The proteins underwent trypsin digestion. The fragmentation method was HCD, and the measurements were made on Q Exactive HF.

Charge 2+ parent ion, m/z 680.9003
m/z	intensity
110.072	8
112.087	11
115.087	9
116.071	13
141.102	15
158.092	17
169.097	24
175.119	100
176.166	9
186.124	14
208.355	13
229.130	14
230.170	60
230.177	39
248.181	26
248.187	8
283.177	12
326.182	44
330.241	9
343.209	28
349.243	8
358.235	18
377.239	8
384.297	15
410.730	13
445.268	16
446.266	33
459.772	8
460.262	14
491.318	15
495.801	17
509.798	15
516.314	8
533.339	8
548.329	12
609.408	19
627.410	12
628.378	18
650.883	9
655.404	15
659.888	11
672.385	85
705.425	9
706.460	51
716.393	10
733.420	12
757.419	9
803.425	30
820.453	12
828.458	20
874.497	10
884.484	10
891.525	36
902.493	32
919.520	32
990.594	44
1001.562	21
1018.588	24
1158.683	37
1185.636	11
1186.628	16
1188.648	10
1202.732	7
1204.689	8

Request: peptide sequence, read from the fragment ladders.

The precursor at m/z 680.9003 with charge 2+ has a neutral mass of 1359.786 Da.

y ladder as read from the C-terminus, with water plus a proton (19.018) as the base:
y1 175.119: +156.101 = R
y3 343.209: +168.090 = perhaps A + P (order unknown)
y 628.378: +285.169 = an unread stretch
y 757.419: +129.041 = E
y 828.458: +71.039 = A
Taking the last y ion from MH+ leaves 532.34 = perhaps F + R, after taking off the terminal +229.16 (order unknown)

Reading the b ions from the N-terminus, with a proton (1.007) as the start:
b1 377.239: +376.232 = F with the terminal +229.16
b2 533.339: +156.100 = R
b4 733.420: +200.081 = perhaps A + E (order unknown)
b5 820.453: +87.033 = S
b6 919.520: +99.067 = V
b7 1018.588: +99.068 = V
MH+ minus water minus the last b ion: 324.19 = an unread stretch

That gives [TMT6plex]-FRAESVV<gap 168.090>R; these steps do not settle the rest.

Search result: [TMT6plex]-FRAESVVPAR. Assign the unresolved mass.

168.090: PA, 168.090 by calculation
Whole peptide: calculated 1359.783 Da, measured 1359.786.

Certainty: 99%
Matched peaks: 175.119 y_1, 672.385 prec-17^2+, 230.170 tag ion, 990.594 a_7, 326.182 y_3-17, 891.525 a_6, 902.493 b_6-17, 919.520 b_6, 803.425 b_5-17, 343.209 y_3, 169.097 PA internal, 1018.588 b_7, 1001.562 b_7-17, 828.458 y_8, 628.378 y_6, 158.092 y_1-17, 141.102 PA-28 internal, 509.798 b_7^2+, 229.130 y_2-17, 460.262 b_6^2+, 410.730 b_5^2+, 733.420 b_4, 820.453 b_5, 112.087 imm(R-17), 716.393 b_4-17, 705.425 a_4, 757.419 y_7, 516.314 b_2-17, 377.239 b_1, 533.339 b_2, 349.243 a_1